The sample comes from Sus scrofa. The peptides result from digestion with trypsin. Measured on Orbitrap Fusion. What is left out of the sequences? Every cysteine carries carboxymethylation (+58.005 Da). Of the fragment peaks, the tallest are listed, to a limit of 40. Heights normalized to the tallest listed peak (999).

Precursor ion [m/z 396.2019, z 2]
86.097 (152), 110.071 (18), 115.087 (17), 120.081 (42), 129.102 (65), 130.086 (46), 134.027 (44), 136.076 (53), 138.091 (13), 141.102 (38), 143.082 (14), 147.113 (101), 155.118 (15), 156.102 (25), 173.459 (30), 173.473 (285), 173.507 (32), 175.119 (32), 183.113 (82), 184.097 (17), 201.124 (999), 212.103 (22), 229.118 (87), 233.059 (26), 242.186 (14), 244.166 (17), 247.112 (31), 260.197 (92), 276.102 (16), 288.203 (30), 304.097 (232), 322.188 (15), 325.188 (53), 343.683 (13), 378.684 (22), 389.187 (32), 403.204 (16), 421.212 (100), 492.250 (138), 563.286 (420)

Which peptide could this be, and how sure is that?
DLAACIK (almost certain)

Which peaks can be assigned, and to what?
86.10 is Imm-L/I, 115.09 is internal AA-CO, 129.10 is y_1-H2O, 130.09 is y_1-NH3, 143.08 is internal AA, 147.11 is y_1, 201.12 is a_2, 229.12 is b_2, 233.06 is internal AC, 242.19 is y_2-H2O, 260.20 is y_2, 304.10 is internal AAC, 403.20 is y_3-H2O, 421.21 is y_3, 492.25 is y_4, 563.29 is y_5

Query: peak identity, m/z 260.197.
You are looking at y_2 at m/z 260.197, which corresponds to the last 2 residues (IK), charge 1+.

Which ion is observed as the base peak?
The ion a_2 gives the peak at m/z 201.124; it corresponds to the first 2 residues (DL), charge 1+, minus CO.